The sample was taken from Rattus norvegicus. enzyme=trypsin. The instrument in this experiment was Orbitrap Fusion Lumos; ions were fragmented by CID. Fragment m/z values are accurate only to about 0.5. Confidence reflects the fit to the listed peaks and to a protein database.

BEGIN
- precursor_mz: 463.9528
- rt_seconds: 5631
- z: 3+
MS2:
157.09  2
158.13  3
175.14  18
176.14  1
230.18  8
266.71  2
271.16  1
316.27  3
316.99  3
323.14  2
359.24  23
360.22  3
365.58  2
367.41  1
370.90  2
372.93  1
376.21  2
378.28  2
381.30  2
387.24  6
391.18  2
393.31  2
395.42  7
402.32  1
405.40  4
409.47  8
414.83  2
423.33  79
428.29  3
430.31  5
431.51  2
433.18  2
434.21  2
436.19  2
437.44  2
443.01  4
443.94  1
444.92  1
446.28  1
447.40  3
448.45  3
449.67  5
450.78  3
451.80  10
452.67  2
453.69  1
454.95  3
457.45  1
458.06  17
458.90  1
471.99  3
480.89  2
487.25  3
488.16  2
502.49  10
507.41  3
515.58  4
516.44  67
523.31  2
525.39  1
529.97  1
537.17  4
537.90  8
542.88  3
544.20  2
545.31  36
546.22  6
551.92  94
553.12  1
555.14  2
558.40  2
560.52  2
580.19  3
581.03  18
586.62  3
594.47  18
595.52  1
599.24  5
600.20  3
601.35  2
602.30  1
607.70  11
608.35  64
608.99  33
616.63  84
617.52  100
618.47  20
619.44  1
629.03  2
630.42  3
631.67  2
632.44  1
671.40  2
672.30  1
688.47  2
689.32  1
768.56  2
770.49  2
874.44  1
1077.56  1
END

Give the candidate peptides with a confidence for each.
[+229.1629]-SLDK[+229.1629]EAIR (prob. 0.99)

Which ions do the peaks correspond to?
175.14  y1+
359.24  y3+
423.33  y5++
480.89  y6++
430.31  b2+
545.31  b3+
451.80  b4++
516.44  b5++
551.92  b6++
608.35  b7++
158.13  y1-NH3+
458.06  parent-H2O+++
360.22  y3+ 13C
546.22  b3+ 13C